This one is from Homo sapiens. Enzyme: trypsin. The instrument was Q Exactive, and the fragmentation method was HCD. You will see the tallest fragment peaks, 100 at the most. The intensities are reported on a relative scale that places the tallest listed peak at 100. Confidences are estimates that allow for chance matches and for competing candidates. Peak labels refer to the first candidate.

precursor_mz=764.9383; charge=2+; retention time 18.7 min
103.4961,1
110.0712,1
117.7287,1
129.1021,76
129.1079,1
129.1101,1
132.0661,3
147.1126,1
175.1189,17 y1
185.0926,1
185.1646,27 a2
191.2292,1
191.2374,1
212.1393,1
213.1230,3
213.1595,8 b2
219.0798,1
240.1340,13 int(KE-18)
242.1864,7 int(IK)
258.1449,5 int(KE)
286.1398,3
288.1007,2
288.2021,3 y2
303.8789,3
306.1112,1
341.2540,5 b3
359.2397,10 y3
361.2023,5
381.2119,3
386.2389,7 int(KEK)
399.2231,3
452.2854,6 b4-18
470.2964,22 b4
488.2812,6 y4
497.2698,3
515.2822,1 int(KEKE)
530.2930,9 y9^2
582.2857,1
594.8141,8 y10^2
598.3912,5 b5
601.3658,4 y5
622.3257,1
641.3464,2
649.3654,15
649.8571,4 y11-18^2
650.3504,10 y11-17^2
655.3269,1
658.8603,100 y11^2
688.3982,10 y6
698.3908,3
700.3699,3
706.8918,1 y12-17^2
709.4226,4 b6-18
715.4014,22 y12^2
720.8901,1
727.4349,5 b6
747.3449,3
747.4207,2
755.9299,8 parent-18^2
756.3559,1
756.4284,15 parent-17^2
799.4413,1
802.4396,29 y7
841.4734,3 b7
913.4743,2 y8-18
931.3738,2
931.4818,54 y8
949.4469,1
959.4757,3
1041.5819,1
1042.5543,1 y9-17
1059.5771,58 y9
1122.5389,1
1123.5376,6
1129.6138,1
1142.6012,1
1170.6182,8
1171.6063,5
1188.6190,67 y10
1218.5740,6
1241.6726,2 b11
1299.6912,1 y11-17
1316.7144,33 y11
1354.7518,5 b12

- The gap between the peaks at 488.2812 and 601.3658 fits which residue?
  The difference is 113.0846, which corresponds to leucine or isoleucine (L/I), residue mass 113.0841.

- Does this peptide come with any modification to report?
  No.

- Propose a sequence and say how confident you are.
  VIKEKENSLEAIR (confidence 0.99)
Probably mixed in: SMSVYC[+57.0215]TPNKPSR [z=2] - b2 219.08, b3 306.11, y6 698.39, y7 799.44, y8 959.48, y9 1122.54